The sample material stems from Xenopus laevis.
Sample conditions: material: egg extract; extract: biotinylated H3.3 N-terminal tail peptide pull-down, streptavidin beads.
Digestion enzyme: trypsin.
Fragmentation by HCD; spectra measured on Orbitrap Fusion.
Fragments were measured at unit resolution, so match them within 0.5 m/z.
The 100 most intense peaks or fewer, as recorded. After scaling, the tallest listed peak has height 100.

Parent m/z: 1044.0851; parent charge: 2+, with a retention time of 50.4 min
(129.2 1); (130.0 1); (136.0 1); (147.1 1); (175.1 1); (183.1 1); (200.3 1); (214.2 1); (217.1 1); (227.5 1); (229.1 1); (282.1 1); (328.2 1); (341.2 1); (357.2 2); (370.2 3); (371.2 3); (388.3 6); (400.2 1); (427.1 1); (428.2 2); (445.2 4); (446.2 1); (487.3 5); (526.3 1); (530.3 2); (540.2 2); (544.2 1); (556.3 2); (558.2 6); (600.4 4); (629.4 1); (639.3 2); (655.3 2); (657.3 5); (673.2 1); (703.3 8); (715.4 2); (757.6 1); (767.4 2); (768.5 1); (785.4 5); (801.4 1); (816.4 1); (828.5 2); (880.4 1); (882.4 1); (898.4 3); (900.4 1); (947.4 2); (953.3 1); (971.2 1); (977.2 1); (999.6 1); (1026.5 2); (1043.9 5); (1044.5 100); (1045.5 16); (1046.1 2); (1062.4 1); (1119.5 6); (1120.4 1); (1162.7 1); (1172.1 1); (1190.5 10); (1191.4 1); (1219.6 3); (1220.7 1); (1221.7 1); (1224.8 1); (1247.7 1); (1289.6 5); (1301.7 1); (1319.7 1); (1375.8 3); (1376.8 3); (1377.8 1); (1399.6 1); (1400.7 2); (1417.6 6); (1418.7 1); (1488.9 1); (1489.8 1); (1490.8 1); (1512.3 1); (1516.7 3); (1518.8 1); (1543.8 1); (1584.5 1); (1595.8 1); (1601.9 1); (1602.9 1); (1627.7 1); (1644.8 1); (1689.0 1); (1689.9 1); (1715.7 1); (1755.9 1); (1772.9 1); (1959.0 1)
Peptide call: VNNASLIGVGYTQTLRPGVK
Confidence: probable
Mods: none
Theoretical neutral mass: 2086.1535 Da
Explained intensity: 10%
Cleavages seen: 13 of 19
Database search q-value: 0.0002
Ion assignments: 136.0 imm. Y, 147.1 y1+, 214.2 b2+, 229.1 y2-NH3+, 328.2 b3+, 371.2 a4+, 400.2 y4+, 556.3 y5+, 801.4 y15++, 898.4 y8+, 971.2 b19++, 999.6 y9+, 1162.7 y10+, 1219.6 y11+, 1220.7 y11+ 13C, 1301.7 y12-NH3+, 1375.8 y13+, 1400.7 b14-H2O+, 1488.9 y14+, 1601.9 y15+, 1689.0 y16+, 1689.9 y16+ 13C